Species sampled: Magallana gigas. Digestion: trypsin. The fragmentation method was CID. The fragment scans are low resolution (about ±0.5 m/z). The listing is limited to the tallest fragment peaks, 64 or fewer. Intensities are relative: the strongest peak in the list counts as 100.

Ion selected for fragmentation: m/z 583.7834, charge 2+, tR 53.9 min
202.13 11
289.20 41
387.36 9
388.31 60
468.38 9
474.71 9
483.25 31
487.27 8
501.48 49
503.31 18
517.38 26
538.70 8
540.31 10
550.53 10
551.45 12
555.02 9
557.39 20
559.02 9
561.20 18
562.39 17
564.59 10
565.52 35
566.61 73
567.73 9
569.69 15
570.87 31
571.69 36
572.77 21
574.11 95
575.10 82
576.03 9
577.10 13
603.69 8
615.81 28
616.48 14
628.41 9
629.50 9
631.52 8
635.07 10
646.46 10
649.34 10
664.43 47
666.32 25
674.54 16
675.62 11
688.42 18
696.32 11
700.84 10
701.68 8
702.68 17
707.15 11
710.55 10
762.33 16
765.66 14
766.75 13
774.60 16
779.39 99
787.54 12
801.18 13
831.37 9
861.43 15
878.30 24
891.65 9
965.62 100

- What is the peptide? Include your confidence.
  SNWDYLVNR - 99%

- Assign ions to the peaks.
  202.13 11 b2
289.20 41 y2
387.36 9 n/a
388.31 60 y3 or b3
468.38 9 n/a
474.71 9 n/a
483.25 31 y7++
487.27 8 n/a
501.48 49 y4
503.31 18 b4
517.38 26 n/a
538.70 8 n/a
540.31 10 y8++
550.53 10 n/a
551.45 12 n/a
555.02 9 n/a
557.39 20 n/a
559.02 9 n/a
561.20 18 n/a
562.39 17 n/a
564.59 10 n/a
565.52 35 n/a
566.61 73 n/a
567.73 9 n/a
569.69 15 n/a
570.87 31 n/a
571.69 36 n/a
572.77 21 n/a
574.11 95 n/a
575.10 82 n/a
576.03 9 n/a
577.10 13 n/a
603.69 8 n/a
615.81 28 n/a
616.48 14 n/a
628.41 9 n/a
629.50 9 n/a
631.52 8 n/a
635.07 10 n/a
646.46 10 n/a
649.34 10 b5-NH3
664.43 47 y5
666.32 25 b5
674.54 16 n/a
675.62 11 n/a
688.42 18 n/a
696.32 11 n/a
700.84 10 n/a
701.68 8 n/a
702.68 17 n/a
707.15 11 n/a
710.55 10 n/a
762.33 16 n/a
765.66 14 n/a
766.75 13 n/a
774.60 16 n/a
779.39 99 y6 or b6
787.54 12 n/a
801.18 13 n/a
831.37 9 n/a
861.43 15 b7-NH3
878.30 24 b7
891.65 9 n/a
965.62 100 y7

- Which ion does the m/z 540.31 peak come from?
  The peak at m/z 540.31 belongs to y8++, i.e. the last 8 residues (NWDYLVNR), charge 2+.

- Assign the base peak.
  m/z 965.62, ion y7, the last 7 residues (WDYLVNR), charge 1+.

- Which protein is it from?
  Aminopeptidase (A0A8W8K940), residues 884 to 892 (shared; other genes: 1).